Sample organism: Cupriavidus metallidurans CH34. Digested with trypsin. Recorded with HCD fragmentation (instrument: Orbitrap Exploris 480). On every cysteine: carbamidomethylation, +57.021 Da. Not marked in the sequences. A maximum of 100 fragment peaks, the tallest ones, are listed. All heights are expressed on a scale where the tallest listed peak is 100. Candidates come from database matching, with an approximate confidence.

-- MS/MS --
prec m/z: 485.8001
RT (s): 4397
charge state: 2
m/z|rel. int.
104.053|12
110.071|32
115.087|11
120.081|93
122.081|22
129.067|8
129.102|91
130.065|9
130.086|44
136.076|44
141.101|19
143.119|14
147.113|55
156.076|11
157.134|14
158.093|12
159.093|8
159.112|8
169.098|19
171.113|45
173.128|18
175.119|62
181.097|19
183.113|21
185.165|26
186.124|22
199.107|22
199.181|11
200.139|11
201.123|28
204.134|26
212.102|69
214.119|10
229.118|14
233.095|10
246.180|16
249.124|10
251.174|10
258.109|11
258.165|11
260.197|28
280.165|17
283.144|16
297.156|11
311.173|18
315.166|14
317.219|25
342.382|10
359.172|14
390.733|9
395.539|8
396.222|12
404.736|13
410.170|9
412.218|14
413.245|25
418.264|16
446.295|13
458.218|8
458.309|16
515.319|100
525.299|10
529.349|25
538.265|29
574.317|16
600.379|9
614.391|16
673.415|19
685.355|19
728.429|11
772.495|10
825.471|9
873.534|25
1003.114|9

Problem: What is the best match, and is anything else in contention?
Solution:
1. PTVNLSVLK: 99%

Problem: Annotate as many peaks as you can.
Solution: 129.102 [y1-H2O], 130.086 [y1-NH3], 147.113 [y1], 171.113 [a2], 181.097 [b2-H2O], 199.107 [b2], 260.197 [y2], 280.165 [b3-H2O], 297.156 [int TVN-H2O], 315.166 [int TVN], 412.218 [b4], 446.295 [y4], 525.299 [b5], 673.415 [y6], 772.495 [y7], 873.534 [y8]

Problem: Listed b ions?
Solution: b2, b4 and b5.

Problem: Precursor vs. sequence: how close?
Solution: The error is -0.2 ppm, given a calculated m/z of 485.8002.